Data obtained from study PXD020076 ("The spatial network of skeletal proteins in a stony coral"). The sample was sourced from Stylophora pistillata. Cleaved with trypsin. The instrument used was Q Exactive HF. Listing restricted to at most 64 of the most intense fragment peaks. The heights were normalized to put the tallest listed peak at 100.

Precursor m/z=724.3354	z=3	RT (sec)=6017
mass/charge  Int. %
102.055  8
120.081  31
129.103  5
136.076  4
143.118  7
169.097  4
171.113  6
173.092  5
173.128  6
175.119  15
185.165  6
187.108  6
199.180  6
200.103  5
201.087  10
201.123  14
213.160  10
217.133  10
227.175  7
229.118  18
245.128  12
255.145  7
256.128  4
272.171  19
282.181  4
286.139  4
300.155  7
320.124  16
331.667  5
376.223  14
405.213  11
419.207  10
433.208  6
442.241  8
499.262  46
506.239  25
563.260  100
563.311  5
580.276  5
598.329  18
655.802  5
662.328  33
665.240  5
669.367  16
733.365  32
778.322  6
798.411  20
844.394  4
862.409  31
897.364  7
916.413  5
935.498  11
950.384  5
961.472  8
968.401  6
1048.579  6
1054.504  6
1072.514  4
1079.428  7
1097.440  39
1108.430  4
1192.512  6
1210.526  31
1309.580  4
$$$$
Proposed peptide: FGDIFDSDAELVEAVGSM(ox)PR, 0.99
Mods: oxidation on M18
Chemical formula: C94H143N23O34S
Calculated mass: 2169.9889 Da
Matched intensity: 82%
Order not fixed by the main ion series: F1-D3, D6-D8
Fragment assignments: imm E 102.06; imm F 120.08; int(AV-CO) 143.12; int(AV) 171.11; int(AE-CO) 173.09; y1 175.12; int(LV-CO) 185.17; int(AE) 201.09; int(DI-CO) 201.12; int(LV) 213.16; int(DI) 229.12; y2-NH3 255.15; y2 272.17; int(GDI) 286.14; int(VEA) 300.16; b3 320.12; y6²⁺ 331.67; a4 405.21; y3 419.21; b4 433.21; y4-CH4SO 442.24; y5-CH4SO 499.26; y4 506.24; y5 563.26; b5 580.28; y6-CH4SO 598.33; y6 662.33; y7-CH4SO 669.37; y7 733.37; y8-CH4SO 798.41; y8-H2O 844.39; y8 862.41; b8 897.36; b9-H2O 950.38; y9 961.47; b9 968.40; b10-H2O 1079.43; b10 1097.44; b11-H2O 1192.51; b11 1210.53